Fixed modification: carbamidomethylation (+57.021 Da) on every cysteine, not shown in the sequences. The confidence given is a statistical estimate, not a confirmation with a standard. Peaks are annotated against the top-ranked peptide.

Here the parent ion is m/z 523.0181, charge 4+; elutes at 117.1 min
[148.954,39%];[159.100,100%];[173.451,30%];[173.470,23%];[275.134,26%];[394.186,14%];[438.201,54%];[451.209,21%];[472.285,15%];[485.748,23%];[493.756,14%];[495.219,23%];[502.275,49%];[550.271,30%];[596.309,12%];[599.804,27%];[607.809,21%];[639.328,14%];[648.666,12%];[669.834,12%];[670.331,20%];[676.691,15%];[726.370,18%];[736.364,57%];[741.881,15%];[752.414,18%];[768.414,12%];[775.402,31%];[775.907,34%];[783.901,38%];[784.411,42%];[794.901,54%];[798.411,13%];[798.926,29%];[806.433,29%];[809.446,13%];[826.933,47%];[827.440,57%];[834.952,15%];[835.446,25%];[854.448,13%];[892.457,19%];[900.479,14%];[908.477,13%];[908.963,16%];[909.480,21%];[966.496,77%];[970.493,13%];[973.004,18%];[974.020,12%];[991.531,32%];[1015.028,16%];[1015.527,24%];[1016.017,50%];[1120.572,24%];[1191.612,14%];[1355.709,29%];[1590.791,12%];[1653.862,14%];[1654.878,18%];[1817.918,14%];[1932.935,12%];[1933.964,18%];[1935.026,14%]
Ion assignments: 159.100 z1 +R | 502.275 z4 +TLE | 639.328 z5 +H | 752.414 z6 +L | 970.493 z8 +AM[+15.9949] | 485.748 z8(2+) | 550.271 z9(2+) +E | 599.804 z10(2+) +V | 741.881 z12(2+) +QR | 798.411 z13(2+) +I | 826.933 z14(2+) +G | 908.477 z15(2+) +Y | 648.666 z16(3+) +Q | 275.134 c2 +EQ | 438.201 c3 +Y | 495.219 c4 +G | 736.364 c6 +IQ | 892.457 c7 +R | 991.531 c8 +V | 1120.572 c9 +E | 1191.612 c10 +A | 596.309 c10(2+) | 669.834 c11(2+) +M[+15.9949] | 726.370 c12(2+) +L | 794.901 c13(2+) +H | 966.496 c16(2+) +TLE | 1355.709 z11+1 | 827.440 z14(2+) M+1
Best candidate: EQYGIQRVEAM[+15.9949]LHTLER
Estimated confidence: 99%
Precursor mass error: +0.5 ppm; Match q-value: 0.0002; Source protein: Metabotropic glutamate receptor 5 (Grm5, Q3UVX5); Position in protein: 62-78; Measured neutral mass: 2088.043 Da

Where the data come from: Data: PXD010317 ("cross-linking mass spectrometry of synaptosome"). The sample was prepared from Mus musculus. Conditions of this sample: run type: fraction series; strain: C57BL/6; material: hippocampus; extract: synaptosome fraction; treatment: DSSO cross-linking; fraction: SCX fraction 19. Digestion was done with trypsin. The instrument in this experiment was LTQ Orbitrap Elite; ions were fragmented by ETD.